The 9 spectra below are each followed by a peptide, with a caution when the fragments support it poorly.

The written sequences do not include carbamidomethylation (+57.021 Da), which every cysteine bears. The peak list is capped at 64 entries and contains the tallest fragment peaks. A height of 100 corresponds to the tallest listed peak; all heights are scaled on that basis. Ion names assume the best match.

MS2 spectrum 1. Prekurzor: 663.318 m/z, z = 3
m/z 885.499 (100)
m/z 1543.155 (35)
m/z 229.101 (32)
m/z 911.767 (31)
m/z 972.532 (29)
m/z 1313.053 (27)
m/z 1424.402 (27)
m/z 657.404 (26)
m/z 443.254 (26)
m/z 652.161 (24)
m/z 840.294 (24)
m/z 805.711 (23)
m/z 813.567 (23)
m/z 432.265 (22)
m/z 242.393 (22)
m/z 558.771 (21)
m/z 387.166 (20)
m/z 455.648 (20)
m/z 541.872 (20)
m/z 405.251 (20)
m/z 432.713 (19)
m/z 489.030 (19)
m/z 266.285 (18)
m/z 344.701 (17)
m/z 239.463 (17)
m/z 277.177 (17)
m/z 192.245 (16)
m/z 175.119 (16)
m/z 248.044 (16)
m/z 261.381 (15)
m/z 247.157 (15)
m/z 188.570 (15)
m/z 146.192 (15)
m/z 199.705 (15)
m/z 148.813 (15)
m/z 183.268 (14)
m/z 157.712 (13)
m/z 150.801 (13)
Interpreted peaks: y(1) at 175.119, y(5) at 657.404, y(7) at 885.499, y(7) 2+ at 443.254, y(8) at 972.532
Peptide: GKEDEGEEAASPMLQIQR (60%)

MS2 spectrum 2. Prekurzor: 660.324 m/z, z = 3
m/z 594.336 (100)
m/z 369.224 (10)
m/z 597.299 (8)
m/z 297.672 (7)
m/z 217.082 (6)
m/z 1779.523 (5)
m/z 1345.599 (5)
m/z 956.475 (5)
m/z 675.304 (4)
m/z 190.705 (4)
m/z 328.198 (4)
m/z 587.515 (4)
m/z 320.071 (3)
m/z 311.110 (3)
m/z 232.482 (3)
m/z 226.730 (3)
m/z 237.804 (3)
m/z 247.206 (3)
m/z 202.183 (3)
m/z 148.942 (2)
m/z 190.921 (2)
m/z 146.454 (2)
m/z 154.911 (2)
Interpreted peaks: y(3) at 369.224, y(5) at 594.336, y(5) 2+ at 297.672, b(3) at 328.198, y(12)-H2O 2+ at 597.299, internal-SE at 217.082
Peptide: QKAPGNGDGGSTSEVPQPPR (60%)

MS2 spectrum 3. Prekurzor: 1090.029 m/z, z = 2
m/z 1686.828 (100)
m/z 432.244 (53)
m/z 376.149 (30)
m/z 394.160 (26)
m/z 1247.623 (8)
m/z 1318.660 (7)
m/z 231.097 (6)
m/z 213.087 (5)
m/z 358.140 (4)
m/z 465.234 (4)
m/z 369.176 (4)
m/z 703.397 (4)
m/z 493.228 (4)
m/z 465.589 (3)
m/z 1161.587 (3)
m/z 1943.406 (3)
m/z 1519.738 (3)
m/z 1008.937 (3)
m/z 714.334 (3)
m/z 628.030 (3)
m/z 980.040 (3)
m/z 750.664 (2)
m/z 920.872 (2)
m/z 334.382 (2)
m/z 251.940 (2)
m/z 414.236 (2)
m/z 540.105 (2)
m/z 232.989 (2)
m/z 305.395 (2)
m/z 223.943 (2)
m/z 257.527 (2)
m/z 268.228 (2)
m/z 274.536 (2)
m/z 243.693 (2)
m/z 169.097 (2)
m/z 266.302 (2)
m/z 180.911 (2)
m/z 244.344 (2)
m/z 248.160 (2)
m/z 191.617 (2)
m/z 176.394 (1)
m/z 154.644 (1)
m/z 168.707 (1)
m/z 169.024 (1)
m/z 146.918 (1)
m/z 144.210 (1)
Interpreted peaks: y(2) at 248.160, y(4) at 432.244, y(7) at 703.397, y(12) at 1247.623, y(13) at 1318.660, y(17) at 1686.828, b(2) at 231.097, b(3) at 394.160, b(4) at 493.228, y(4)-H2O at 414.236, b(2)-H2O at 213.087, b(3)-H2O at 376.149, a(4) at 465.234, internal-PA at 169.097, internal-PAAE at 369.176
Peptide: ETYVPAAEASSNQQTGLPSTK (90%)

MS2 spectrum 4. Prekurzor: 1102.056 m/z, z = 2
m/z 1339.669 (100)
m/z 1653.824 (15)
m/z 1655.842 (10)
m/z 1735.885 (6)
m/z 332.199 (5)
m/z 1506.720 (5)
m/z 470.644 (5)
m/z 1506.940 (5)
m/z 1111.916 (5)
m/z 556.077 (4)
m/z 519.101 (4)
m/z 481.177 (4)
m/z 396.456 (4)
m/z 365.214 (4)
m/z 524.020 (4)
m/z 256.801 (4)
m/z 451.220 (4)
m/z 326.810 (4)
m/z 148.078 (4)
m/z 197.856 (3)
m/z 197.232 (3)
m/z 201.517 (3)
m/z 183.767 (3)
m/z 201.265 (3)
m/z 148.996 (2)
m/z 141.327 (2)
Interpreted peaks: y(11) at 1339.669, y(14) at 1653.824, b(4) at 451.220, y(15)-NH3 at 1735.885, b(14)-NH3 at 1506.720
Peptide: STVYVSNLPFSLTNNDLYR (60%)

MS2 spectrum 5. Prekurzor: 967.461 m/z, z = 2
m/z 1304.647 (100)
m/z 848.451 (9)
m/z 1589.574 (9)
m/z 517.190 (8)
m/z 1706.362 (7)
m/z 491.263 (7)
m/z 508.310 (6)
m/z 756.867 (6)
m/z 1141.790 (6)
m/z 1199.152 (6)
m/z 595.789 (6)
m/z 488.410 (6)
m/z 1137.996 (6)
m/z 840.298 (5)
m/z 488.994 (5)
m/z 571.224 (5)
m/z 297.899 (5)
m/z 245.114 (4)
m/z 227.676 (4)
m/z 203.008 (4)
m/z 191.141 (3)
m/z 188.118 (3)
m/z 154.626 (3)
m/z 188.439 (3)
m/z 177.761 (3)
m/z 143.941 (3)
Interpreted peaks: y(4) at 508.310, y(7) at 848.451, y(13) at 1304.647, b(5) at 517.190, y(12)-NH3 2+ at 595.789
Peptide: SQDADLPGSSGAPENLTFK (60%)

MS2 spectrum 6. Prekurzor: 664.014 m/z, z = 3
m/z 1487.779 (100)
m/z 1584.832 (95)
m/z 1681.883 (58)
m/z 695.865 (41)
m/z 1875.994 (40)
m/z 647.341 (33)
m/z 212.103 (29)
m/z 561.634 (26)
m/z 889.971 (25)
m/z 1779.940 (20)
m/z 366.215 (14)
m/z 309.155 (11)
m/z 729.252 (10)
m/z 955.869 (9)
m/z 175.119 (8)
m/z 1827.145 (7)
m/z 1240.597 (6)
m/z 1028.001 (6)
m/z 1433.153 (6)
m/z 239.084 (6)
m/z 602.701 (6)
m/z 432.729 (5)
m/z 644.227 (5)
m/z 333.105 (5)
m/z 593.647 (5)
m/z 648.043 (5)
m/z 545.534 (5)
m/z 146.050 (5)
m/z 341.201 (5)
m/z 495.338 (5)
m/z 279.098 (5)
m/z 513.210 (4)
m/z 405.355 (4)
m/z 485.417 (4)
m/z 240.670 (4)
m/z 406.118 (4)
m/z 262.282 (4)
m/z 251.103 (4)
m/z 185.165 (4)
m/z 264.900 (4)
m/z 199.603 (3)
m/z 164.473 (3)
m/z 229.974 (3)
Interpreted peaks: y(1) at 175.119, y(7) 2+ at 366.215, y(13) 2+ at 647.341, y(14) 2+ at 695.865, y(15) at 1487.779, y(16) at 1584.832, y(17) at 1681.883, y(18) 2+ at 889.971, y(18) 3+ at 593.647, y(19) at 1875.994, b(3) at 212.103, b(4) at 309.155
Peptide: GGPPPPPPPPHSSGPPPPPAR (90%)

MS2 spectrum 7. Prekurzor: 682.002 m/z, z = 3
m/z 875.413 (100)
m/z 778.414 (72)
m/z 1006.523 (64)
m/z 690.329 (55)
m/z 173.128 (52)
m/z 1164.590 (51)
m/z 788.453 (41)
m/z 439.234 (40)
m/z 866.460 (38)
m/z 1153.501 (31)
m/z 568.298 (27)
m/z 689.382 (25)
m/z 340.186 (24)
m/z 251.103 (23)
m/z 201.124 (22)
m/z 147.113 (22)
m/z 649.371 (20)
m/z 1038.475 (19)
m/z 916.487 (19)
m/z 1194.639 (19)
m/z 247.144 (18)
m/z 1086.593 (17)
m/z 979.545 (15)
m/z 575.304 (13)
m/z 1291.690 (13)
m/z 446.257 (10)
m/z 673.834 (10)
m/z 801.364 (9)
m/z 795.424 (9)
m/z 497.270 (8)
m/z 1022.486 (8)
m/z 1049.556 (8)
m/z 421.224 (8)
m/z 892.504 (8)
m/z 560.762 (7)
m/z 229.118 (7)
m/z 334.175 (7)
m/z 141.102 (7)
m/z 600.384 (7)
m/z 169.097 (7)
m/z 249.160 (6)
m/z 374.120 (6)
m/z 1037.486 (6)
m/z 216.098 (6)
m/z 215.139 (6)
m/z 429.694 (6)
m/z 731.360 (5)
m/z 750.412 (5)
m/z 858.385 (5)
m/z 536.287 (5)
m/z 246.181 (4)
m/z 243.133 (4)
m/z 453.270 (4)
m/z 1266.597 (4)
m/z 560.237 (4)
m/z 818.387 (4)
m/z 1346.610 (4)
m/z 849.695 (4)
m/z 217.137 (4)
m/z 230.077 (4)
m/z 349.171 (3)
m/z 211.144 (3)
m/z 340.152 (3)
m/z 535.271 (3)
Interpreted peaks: y(1) at 147.113, y(2) at 246.181, y(4) at 446.257, y(5) at 575.304, y(6) at 690.329, y(7) at 818.387, y(8) at 875.413, y(9) at 1038.475, y(10) at 1153.501, b(3) at 439.234, b(4) at 536.287, b(5) at 649.371, b(6) at 778.414, b(8) at 1006.523, y(7)-NH3 at 801.364, y(8)-NH3 at 858.385, y(8)-NH3 2+ at 429.694, b(3)-H2O at 421.224, internal-ID-CO at 201.124, internal-PL at 211.144, internal-LE-CO at 215.139, internal-ID at 229.118, internal-LE at 243.133, internal-PLE at 340.186, internal-DEE at 374.120, internal-PLEI at 453.270, internal-PLEID at 568.298, internal-PLEIDY at 731.360
Peptide: KFYPLEIDYGQDEEAVK (99%)

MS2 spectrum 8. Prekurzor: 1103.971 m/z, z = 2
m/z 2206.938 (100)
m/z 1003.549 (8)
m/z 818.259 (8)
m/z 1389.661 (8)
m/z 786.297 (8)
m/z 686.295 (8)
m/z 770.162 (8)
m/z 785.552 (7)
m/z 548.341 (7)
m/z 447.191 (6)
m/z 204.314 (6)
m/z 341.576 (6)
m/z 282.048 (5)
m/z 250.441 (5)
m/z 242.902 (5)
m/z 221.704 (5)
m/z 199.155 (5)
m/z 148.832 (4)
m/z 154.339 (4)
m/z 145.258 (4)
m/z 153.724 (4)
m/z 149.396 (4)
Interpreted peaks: y(5) at 548.341, y(12) at 1389.661, b(7) at 818.259, p at 2206.938
Peptide: DGEEEEEEEEPLDESSVKK (60%)

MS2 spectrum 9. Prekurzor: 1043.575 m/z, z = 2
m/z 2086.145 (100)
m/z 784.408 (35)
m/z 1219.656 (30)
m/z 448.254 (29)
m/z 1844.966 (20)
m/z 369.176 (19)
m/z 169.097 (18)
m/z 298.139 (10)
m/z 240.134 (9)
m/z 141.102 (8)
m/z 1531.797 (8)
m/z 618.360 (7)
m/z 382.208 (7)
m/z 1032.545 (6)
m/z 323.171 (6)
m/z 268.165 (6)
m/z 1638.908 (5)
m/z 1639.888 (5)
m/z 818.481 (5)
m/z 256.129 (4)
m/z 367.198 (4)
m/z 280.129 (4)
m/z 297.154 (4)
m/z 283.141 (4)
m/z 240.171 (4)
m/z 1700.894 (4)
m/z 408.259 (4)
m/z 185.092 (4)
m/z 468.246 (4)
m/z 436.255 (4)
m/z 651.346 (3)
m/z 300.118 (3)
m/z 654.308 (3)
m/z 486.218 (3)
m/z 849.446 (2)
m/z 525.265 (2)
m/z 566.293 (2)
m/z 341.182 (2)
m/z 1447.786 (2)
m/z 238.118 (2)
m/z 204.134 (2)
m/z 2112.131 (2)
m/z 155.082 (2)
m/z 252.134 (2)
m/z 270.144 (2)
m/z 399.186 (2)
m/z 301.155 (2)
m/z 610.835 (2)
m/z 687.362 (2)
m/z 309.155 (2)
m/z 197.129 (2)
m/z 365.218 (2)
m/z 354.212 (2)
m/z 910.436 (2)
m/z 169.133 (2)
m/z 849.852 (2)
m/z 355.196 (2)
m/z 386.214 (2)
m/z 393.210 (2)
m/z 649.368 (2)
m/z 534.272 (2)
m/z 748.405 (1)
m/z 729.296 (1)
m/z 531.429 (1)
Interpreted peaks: y(2) at 204.134, y(4) at 448.254, y(6) at 618.360, y(8) at 818.481, y(18) at 1844.966, b(16) at 1638.908, b(4)-H2O at 408.259, p at 2086.145
Peptide: KLPSDVTEGEVISLGLPFGK (90%)

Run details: The sample material stems from Mus musculus. Proteins were digested with trypsin. The mass spectrometer used for acquisition was Q Exactive HF. Charge deconvolution was applied to those fragments whose charge was readable.